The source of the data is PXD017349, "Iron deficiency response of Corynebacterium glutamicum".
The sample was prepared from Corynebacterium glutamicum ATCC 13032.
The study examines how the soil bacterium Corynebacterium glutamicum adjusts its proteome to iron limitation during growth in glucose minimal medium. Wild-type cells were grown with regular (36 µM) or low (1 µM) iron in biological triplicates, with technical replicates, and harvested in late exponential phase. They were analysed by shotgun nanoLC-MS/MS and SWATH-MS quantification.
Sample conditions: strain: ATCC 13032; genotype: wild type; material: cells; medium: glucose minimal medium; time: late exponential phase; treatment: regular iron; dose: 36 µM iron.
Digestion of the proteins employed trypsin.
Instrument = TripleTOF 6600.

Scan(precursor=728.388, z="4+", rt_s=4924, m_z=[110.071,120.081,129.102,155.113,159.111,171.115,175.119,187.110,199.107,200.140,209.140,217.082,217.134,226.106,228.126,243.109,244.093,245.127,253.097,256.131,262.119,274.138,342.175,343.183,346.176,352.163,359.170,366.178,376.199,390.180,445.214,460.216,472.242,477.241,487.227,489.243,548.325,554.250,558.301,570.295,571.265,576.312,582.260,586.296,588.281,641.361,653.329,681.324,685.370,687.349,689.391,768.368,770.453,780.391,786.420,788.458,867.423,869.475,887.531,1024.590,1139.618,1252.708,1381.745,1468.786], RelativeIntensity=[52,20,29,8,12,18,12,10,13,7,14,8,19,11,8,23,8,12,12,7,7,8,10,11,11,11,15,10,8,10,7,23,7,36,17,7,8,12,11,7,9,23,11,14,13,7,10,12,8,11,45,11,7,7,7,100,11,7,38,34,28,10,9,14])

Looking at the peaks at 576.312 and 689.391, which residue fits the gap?
The peaks are 113.079 apart, matching leucine or isoleucine (L/I) with residue mass 113.084.

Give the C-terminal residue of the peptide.
Arginine (R)

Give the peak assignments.
ion	m/z
immonium H	110.071
immonium F	120.081
a2	171.115
y1	175.119
b2	199.107
int(SE)	217.082
int(PF-28)	217.134
int(NQ)	243.109
int(DAG)	244.093
int(PF)	245.127
int(SVS-18)	256.131
int(FN)	262.119
int(SVS)	274.138
int(NQV)	342.175
b3	346.176
int(DHV)	352.163
int(PFN)	359.170
int(IDH)	366.178
int(FNQ)	390.180
b4	460.216
y5	477.241
int(PFNQ)	487.227
int(FNQV)	489.243
y6-18	558.301
b11-18(2+)	570.295
y6	576.312
int(PFNQV)	586.296
b5	588.281
int(PFNQVV)	685.370
b6	687.349
y7	689.391
y8-18	770.453
b7	786.420
y8	788.458
y9	887.531
y10	1024.590
y11	1139.618
y12	1252.708
y13	1381.745
y14	1468.786

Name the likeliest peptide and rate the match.
TPFNQVVKDAGVSVSEIDHVVLVGGSTR
Certainty: secure, 99%
Runners-up: none

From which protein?
Chaperone protein DnaK (dnaK, Q8NLY6), residues 291 to 318.

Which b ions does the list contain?
b2, b3, b4, b5, b6 and b7.

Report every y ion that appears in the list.
y1, y5, y6, y7, y8, y9, y10, y11, y12, y13 and y14.

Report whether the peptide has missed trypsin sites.
Cleavage was missed after K8, for a total of 1.